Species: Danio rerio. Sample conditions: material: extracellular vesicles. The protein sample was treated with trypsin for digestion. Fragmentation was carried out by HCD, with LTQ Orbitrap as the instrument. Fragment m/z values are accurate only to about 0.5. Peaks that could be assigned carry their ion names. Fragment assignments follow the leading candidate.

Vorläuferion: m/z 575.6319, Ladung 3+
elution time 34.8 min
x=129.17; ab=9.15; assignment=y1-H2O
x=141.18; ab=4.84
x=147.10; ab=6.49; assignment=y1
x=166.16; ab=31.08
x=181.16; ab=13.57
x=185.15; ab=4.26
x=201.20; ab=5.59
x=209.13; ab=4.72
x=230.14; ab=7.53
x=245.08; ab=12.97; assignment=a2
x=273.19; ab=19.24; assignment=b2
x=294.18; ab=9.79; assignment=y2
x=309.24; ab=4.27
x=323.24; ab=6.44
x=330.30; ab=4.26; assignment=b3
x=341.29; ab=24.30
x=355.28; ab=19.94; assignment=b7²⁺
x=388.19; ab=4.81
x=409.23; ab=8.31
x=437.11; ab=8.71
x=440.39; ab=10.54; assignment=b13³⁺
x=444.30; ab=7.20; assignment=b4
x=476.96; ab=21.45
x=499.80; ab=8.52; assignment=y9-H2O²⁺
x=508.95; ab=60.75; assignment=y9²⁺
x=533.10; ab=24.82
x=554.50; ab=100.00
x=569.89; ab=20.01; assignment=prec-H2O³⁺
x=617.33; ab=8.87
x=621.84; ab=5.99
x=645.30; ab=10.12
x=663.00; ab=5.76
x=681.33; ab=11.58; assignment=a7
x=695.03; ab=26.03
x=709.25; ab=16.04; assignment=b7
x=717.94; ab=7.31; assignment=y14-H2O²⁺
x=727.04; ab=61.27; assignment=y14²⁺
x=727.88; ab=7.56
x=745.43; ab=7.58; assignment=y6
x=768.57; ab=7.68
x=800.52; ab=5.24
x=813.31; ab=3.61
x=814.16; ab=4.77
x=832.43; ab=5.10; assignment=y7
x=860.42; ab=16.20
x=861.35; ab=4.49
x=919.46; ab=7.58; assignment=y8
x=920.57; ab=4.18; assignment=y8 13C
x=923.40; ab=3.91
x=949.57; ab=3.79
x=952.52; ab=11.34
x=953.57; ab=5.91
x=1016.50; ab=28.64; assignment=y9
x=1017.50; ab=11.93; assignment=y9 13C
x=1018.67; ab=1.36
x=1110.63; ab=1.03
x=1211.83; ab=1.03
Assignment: (ac)-VMGNAGHPSSLKPIM(ox)K (highly likely, 85%); or something else (less likely, 15%)
Modified residues: acetylation on the N-terminus and oxidation on M15
Calculated monoisotopic mass: 1723.8749 Da
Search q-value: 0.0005
Order not shown by the fragments: V1-M2, A5-H7, L11-P13